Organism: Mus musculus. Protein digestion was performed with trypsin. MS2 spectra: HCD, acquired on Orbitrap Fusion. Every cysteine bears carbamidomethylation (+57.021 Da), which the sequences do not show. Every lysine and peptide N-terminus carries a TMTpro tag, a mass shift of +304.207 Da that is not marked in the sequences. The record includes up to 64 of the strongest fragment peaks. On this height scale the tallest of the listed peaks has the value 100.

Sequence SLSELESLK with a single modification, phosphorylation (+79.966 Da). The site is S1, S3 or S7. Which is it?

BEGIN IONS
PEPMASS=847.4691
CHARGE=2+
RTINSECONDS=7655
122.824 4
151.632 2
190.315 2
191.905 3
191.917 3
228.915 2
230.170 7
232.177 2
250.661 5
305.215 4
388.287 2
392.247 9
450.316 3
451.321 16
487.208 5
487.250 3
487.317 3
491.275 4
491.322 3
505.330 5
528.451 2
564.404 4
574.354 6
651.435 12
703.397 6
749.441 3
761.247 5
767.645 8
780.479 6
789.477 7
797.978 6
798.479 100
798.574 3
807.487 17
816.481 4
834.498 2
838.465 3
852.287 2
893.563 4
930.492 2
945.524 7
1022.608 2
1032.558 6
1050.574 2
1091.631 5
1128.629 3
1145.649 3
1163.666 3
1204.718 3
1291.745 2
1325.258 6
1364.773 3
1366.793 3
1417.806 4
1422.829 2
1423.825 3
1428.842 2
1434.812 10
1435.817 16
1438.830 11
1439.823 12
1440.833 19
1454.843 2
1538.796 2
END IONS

Position of the modification: S3. Written out: SLS[Phospho]ELESLK. S3 fits b1 at 392.247 and b2 at 505.330; the alternative, S1, fails to. Judged by y3 at 651.435, y4 at 780.479 and y5 at 893.563, the fit is to S3 and not to S7.

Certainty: 99%
Fragment ions:
whole tag 305.215
b1 392.247
y1 451.321
b2-H2O 487.317
b2 505.330
y2 564.404
b3-H3PO4 574.354
y3 651.435
b4-H3PO4 703.397
y4 780.479
precursor-H3PO4^2+ 798.479
b5-H3PO4 816.481
precursor-H2O^2+ 838.465
y5 893.563
b6-H3PO4 945.524
y6 1022.608
b7-H3PO4 1032.558
y7-H3PO4 1091.631
y8-H3PO4 1204.718